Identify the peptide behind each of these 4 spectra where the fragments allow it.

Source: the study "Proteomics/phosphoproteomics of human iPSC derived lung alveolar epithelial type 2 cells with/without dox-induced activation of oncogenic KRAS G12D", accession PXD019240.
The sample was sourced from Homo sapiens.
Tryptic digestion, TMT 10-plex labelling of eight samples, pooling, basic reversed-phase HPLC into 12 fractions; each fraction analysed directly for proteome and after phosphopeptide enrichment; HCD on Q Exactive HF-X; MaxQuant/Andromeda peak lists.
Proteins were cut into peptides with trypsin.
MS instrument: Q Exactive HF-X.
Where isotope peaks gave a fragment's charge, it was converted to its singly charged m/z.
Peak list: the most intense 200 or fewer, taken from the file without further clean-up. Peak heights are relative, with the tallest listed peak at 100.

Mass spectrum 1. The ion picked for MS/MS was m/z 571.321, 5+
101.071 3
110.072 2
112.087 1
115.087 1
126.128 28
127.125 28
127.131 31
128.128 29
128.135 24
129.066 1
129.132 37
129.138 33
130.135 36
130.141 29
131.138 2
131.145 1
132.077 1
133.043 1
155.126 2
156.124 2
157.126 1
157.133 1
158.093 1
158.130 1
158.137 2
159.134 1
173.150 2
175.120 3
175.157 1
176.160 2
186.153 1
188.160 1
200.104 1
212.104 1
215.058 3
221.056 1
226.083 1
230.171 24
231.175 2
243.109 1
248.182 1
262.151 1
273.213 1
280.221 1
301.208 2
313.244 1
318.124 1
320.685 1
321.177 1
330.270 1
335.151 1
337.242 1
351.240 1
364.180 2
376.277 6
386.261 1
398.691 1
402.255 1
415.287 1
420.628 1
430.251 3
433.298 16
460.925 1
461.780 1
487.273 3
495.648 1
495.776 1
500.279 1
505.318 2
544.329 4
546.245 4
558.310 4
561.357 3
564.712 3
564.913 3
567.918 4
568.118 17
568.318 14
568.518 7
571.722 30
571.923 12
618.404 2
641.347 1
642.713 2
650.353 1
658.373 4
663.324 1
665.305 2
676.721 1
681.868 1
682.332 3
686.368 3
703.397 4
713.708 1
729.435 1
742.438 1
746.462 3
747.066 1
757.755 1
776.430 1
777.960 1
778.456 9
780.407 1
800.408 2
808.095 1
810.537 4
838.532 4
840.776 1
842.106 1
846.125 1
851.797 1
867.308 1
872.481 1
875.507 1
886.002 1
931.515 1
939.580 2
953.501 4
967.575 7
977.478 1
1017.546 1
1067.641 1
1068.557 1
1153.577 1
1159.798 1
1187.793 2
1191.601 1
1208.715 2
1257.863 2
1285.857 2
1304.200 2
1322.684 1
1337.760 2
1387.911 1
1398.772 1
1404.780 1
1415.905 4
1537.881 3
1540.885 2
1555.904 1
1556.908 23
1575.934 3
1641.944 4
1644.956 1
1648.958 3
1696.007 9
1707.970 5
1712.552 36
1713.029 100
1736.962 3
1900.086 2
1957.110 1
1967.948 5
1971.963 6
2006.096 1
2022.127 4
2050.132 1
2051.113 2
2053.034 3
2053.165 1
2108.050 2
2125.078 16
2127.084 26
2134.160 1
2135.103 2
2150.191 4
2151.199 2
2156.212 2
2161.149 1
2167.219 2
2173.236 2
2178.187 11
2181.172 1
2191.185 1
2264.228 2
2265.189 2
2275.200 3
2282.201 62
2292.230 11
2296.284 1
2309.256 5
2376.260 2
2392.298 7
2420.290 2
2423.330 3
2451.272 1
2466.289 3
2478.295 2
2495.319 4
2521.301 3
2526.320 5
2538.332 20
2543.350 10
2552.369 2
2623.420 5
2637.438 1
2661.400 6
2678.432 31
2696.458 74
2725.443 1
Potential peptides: not identified
Measured neutral mass: 2851.569 Da

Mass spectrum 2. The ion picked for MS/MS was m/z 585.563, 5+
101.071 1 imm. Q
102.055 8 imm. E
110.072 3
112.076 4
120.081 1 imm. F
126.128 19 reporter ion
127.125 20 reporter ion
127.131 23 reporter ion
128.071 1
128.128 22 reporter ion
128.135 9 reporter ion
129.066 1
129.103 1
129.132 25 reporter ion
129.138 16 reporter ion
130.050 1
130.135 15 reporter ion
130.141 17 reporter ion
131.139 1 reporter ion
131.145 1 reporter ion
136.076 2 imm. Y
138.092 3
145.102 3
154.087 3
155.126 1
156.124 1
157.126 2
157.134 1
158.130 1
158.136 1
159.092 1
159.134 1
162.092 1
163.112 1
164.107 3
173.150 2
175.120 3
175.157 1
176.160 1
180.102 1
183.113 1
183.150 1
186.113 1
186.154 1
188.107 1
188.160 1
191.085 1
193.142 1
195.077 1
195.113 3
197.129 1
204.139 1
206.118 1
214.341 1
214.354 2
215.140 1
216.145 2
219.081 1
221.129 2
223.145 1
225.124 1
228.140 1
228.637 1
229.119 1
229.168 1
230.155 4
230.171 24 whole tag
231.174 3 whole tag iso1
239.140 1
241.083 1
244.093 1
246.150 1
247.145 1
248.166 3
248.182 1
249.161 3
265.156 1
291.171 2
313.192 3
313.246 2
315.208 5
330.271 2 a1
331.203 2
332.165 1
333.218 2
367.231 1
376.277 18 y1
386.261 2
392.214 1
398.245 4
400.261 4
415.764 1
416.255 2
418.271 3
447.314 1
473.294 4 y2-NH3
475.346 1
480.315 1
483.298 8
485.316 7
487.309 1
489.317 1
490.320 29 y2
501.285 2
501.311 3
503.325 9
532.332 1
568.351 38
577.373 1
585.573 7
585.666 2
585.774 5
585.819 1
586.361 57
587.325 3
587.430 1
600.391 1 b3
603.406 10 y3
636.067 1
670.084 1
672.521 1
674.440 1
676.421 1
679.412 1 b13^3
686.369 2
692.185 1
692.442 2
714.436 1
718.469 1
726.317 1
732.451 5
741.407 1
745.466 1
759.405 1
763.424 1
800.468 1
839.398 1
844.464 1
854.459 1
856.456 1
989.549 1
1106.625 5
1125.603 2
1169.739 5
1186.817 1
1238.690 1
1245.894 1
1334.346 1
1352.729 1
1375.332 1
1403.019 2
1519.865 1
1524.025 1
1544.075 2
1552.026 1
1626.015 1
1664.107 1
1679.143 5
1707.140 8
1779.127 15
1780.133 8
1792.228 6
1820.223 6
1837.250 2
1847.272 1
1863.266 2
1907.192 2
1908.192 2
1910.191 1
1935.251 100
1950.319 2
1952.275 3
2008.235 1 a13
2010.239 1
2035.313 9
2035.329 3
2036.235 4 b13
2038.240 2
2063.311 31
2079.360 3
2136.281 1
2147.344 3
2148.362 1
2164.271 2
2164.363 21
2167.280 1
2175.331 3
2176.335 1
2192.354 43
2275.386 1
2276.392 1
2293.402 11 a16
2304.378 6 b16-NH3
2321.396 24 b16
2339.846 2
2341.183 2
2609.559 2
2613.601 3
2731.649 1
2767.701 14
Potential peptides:
1. (tmt)-KLESFYIQK(tmt)VLDIIATINK(tmt) - 0.35
Measured neutral mass: 2922.779 Da

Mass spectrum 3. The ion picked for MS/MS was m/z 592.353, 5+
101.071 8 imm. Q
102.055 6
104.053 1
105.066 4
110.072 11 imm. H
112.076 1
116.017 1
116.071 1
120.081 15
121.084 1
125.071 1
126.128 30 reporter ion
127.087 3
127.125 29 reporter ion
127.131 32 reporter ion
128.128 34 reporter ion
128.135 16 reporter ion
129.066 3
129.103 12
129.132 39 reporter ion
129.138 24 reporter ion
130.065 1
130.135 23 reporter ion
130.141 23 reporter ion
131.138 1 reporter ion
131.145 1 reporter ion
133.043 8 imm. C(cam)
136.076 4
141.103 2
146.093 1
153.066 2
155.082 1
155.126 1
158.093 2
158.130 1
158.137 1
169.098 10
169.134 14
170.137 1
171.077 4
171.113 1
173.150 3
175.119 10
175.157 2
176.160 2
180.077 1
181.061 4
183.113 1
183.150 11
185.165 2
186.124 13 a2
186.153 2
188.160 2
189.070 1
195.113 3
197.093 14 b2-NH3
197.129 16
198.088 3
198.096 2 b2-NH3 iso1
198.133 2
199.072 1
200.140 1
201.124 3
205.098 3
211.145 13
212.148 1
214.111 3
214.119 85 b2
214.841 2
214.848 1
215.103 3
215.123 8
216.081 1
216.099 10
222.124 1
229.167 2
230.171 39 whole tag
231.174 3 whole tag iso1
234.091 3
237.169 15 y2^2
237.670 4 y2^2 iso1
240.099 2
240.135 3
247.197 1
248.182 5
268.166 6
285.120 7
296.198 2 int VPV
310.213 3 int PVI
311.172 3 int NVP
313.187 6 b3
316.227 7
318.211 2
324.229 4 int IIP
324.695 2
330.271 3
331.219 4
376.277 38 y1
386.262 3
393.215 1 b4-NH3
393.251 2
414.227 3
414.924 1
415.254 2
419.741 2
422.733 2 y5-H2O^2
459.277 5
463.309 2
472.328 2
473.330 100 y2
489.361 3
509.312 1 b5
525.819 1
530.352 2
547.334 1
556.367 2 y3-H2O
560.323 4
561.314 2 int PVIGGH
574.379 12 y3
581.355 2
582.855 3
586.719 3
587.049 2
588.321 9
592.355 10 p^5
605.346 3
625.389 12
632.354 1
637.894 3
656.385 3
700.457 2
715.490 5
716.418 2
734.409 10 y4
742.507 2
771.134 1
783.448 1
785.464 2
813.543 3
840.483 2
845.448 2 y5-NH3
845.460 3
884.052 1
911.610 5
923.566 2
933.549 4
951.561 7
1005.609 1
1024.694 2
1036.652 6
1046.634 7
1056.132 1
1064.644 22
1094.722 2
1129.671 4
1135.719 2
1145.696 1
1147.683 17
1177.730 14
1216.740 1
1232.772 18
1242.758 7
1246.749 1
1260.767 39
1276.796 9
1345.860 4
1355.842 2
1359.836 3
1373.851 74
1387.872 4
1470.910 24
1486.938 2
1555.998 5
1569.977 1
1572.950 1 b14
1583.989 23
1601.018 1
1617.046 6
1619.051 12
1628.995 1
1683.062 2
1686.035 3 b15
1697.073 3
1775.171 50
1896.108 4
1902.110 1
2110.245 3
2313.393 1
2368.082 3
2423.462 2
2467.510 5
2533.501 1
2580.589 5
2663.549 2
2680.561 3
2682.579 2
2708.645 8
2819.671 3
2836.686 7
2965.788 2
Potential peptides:
1. VNVPVIGGHAGK(tmt)TIIPLISQC(cam)TPK(tmt) - 0.90
Protein match: Malate dehydrogenase, mitochondrial (MDH2, P40926)
Measured neutral mass: 2956.729 Da

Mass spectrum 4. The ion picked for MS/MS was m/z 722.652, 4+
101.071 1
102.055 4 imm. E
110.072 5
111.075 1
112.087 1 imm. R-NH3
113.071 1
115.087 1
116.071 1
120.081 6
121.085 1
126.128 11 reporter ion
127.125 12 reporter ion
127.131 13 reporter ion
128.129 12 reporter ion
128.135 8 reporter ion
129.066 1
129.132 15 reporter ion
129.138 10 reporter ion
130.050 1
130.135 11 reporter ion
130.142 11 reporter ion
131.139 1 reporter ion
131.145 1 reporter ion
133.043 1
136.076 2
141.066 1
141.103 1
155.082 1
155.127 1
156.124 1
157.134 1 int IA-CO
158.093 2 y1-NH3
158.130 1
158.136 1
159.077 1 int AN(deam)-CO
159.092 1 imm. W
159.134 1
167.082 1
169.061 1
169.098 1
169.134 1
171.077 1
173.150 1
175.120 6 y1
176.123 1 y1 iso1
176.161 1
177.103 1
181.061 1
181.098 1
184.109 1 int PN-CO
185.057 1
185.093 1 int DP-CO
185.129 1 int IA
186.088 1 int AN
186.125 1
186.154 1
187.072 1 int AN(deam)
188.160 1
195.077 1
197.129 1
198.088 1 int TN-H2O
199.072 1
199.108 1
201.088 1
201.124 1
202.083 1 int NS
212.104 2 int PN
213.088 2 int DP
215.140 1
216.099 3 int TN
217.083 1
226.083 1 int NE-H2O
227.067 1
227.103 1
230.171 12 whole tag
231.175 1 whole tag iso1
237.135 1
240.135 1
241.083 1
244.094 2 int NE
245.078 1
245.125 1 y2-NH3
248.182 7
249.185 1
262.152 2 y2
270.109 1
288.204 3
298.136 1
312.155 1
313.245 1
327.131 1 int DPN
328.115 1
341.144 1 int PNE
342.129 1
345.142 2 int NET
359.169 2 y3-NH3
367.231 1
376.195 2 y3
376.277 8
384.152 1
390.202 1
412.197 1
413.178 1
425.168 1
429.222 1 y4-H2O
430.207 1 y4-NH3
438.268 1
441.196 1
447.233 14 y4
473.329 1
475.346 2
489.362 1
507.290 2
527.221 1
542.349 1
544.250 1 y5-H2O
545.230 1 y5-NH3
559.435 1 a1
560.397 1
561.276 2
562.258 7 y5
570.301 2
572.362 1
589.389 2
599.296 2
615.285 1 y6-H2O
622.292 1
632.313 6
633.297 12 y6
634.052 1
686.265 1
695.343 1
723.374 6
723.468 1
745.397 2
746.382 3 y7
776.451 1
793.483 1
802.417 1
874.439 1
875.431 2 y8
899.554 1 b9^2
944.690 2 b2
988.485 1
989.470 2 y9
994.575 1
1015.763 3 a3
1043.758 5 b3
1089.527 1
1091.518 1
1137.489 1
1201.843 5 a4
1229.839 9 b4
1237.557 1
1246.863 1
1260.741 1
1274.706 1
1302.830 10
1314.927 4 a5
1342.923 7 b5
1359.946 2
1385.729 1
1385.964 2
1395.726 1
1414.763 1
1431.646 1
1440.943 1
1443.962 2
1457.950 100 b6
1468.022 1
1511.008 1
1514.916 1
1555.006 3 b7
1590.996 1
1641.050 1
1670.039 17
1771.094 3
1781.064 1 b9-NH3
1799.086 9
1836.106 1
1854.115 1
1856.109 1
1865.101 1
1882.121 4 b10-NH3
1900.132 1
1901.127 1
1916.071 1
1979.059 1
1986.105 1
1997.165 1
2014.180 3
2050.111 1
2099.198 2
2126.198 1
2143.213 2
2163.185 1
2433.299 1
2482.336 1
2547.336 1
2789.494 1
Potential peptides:
1. (tmt)-K(tmt)K(tmt)VWLDPNETNEIAN(deam)ANSR - 0.85
2. (tmt)-K(tmt)K(tmt)VWLDPNETN(deam)EIANANSR - 0.05
Protein match: Large ribosomal subunit protein eL19 (RPL19, P84098)
Measured neutral mass: 2886.579 Da